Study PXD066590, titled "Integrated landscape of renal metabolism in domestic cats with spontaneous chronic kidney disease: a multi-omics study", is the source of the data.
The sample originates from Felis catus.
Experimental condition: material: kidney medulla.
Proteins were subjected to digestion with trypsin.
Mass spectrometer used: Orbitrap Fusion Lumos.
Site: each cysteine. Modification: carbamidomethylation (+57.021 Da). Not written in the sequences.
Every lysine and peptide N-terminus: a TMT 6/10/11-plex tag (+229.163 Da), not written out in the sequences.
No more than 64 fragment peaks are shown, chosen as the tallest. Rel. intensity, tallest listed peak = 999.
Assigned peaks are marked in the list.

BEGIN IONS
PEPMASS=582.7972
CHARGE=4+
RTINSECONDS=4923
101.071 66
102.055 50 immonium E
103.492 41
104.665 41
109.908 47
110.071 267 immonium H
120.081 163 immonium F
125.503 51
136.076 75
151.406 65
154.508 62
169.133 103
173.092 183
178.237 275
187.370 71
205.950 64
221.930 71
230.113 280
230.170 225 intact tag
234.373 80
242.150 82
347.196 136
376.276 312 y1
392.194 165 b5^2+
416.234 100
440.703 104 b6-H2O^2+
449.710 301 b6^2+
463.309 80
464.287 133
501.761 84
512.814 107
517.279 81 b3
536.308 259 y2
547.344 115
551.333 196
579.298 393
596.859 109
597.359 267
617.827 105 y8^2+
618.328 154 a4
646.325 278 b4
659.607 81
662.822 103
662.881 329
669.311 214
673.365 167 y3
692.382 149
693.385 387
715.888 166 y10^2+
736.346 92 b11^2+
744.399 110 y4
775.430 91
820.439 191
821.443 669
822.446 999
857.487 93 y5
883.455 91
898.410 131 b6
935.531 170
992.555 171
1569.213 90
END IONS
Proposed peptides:
1. TEGEHDPVTEFIAHCK (99%)
PTMs: only the fixed ones
Elemental formula: C96[13C]8H160N24[15N]2O32S
Precursor mass error: -1.1 ppm
Backbone bonds with an ion: 10 of 15
Protein's organism: Felis catus
Precursor neutral mass: 2327.160 Da
Stretches of unproven order: T1-G3, P7-V8, T9-F11